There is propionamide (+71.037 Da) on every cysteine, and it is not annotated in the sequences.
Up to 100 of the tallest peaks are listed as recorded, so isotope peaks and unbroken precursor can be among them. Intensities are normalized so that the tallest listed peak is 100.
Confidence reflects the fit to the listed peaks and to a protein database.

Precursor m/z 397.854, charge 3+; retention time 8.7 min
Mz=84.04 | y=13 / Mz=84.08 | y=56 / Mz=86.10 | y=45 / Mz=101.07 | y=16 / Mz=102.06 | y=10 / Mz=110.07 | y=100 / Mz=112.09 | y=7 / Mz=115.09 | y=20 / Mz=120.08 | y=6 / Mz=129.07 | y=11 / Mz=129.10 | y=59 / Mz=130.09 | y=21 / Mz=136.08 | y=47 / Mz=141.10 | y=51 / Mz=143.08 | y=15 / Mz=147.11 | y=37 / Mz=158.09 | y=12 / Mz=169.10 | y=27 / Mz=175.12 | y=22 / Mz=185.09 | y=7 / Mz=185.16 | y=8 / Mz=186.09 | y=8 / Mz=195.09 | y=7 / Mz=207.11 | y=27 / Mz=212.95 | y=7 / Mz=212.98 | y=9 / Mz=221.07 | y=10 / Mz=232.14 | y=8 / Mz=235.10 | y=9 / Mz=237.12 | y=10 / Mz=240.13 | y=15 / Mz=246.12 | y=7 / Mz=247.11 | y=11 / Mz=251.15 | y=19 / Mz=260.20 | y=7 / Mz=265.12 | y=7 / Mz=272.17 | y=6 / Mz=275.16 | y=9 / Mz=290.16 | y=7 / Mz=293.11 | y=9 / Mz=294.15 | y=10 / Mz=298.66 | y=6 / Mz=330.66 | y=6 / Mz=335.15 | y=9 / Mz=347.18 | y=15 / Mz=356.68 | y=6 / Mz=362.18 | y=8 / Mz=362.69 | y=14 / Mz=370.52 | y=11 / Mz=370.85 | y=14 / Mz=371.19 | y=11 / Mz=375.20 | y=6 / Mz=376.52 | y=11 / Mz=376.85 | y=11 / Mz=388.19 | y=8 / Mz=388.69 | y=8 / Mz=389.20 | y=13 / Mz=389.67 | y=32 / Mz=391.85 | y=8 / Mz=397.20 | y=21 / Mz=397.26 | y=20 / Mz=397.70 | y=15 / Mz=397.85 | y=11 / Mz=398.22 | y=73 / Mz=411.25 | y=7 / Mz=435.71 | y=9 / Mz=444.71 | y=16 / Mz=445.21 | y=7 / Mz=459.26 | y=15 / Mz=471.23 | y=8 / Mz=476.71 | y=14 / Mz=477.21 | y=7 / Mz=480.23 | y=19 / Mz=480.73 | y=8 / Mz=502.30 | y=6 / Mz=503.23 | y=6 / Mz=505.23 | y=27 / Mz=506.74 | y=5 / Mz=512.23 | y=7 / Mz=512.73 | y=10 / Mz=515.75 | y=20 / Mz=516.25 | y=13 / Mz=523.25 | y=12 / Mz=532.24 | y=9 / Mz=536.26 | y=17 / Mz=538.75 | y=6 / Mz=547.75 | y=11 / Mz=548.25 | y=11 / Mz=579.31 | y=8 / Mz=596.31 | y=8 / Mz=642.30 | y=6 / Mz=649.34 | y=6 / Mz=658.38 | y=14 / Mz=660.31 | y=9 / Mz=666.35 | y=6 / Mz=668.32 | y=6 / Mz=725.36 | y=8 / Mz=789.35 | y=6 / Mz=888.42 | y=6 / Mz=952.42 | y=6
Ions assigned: [(110.07, "immonium H"), (129.10, "y1-H2O"), (84.08, "immonium K-NH3"), (141.10, "a2"), (136.08, "immonium Y"), (147.11, "y1"), (169.10, "b2"), (505.23, "y4-H2O"), (130.09, "y1-NH3"), (515.75, "y9-CH4SO²⁺"), (480.23, "y8-CH4SO²⁺"), (444.71, "y7-CH4SO²⁺"), (101.07, "immonium Q"), (459.26, "y4-CH4SO"), (240.13, "b3"), (476.71, "y7²⁺"), (516.25, "y9-CH4SO²⁺ iso1"), (84.04, "immonium E-H2O"), (523.25, "y4"), (548.25, "y9²⁺ iso1"), (547.75, "y9²⁺"), (376.52, "p-CH4SO³⁺"), (376.85, "p-CH4SO³⁺ iso1"), (397.85, "p³⁺"), (294.15, "y2"), (102.06, "immonium E"), (660.31, "y5"), (532.24, "b5"), (335.15, "b6²⁺"), (725.36, "y6-CH4SO"), (391.85, "p-H2O³⁺"), (480.73, "y8-CH4SO²⁺ iso1"), (596.31, "y5-CH4SO"), (512.23, "y8²⁺"), (477.21, "y7²⁺ iso1"), (445.21, "y7-CH4SO²⁺ iso1"), (642.30, "y5-H2O"), (888.42, "y7-CH4SO"), (789.35, "y6"), (330.66, "y5²⁺"), (952.42, "y7"), (298.66, "y5-CH4SO²⁺"), (503.23, "y8-H2O²⁺"), (538.75, "y9-H2O²⁺")]
Best hit: PAAYEHTQM[Oxidation]K
P(correct): 99%
Alternatives: nothing close
Modifications: oxidation on M9; Formula: C51H78N14O17S; Monoisotopic mass: 1190.5390 Da; Intensity explained: 53%; Cleavages seen: 8 of 9; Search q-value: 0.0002; From protein: B-cell receptor-associated protein 29 (BCAP29, Q32KL9); Observed mass: 1190.540 Da

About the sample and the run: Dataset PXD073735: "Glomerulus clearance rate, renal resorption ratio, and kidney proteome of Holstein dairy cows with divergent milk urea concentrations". Origin (species): Bos taurus. The sample: strain: German Holstein; material: kidney cortex and medulla; medium: total mixed ration, 15% crude protein. The digest was prepared with trypsin. The measurements were made on Q Exactive HF.